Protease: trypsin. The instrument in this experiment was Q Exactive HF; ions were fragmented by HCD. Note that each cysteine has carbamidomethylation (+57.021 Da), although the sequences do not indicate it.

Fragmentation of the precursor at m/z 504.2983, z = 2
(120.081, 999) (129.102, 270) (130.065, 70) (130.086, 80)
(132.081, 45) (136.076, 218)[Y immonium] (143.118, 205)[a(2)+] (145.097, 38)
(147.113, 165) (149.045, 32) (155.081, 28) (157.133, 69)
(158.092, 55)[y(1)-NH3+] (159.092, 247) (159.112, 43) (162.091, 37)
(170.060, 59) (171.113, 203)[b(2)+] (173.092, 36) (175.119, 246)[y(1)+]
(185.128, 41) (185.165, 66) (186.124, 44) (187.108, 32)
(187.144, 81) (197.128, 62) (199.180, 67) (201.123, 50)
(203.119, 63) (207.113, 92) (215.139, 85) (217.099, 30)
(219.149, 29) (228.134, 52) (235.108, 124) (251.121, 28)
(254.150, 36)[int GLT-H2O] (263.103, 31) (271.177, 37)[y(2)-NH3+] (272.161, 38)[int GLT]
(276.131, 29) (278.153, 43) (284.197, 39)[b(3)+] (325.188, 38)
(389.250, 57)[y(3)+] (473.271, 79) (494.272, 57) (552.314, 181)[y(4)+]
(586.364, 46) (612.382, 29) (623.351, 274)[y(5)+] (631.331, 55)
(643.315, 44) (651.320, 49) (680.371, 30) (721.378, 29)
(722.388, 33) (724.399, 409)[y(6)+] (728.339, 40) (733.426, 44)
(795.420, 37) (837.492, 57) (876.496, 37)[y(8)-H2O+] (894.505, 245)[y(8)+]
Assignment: LGLTAYTLR
Probability correct: 99%
Lower-ranked matches: nothing close
Elemental formula: C46H78N12O13
Monoisotopic mass: 1006.5811 Da
Intensity explained: 37%
Bond coverage: 7 of 8
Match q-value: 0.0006
Measured neutral mass: 1006.582 Da
Stretches of unproven order: T7-L8